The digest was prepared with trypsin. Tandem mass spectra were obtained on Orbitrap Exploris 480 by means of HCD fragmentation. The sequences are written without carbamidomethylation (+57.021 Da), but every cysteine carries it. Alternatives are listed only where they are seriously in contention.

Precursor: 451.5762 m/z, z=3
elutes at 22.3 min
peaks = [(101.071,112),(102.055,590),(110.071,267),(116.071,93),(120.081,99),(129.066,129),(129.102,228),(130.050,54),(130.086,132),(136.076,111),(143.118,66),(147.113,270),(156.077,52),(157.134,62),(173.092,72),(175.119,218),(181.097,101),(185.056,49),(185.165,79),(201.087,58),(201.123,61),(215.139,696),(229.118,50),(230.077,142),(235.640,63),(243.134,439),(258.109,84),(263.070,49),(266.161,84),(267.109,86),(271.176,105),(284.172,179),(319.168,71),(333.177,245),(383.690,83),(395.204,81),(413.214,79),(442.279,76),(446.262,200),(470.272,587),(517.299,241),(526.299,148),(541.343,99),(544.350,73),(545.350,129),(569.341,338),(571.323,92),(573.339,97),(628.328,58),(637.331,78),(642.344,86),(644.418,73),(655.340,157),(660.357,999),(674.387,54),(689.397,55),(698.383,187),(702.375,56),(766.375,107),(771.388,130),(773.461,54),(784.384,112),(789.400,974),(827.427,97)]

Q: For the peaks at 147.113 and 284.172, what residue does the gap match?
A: gap=137.059; residue=histidine (H); residue mass=137.059

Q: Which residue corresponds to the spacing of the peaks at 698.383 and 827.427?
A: Measured gap 129.044 versus residue mass 129.043: a match to glutamate (E).

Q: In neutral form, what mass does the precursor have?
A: (m/z − 1.00728) × 3 = 1351.707 Da.

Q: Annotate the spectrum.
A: y1 +K at 147.113; y2 +H at 284.172; y3 +E at 413.214; y4 +L at 526.299; y5 +E at 655.340; y6 +E at 784.384; b4 at 470.272; b4++ at 235.640; b5 +V at 569.341; b6 +E at 698.383; b7 +E at 827.427; y1-H2O at 129.102; y1-NH3 at 130.086; y2-H2O at 266.161; y3-H2O at 395.204; y5-H2O at 637.331; y5-H2O++ at 319.168; y6-H2O at 766.375; y6-H2O++ at 383.690; a4 at 442.279; a5 at 541.343; Imm-E at 102.055; Imm-H at 110.071

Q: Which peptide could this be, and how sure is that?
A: LRAEVEELEHK
Estimated probability: 99%
Other candidates: nothing close

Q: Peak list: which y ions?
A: y1, y2, y3, y4, y5 and y6.

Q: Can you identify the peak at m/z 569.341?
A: Ion b5 is the peak at m/z 569.341: the first 5 residues (LRAEV), charge 1+.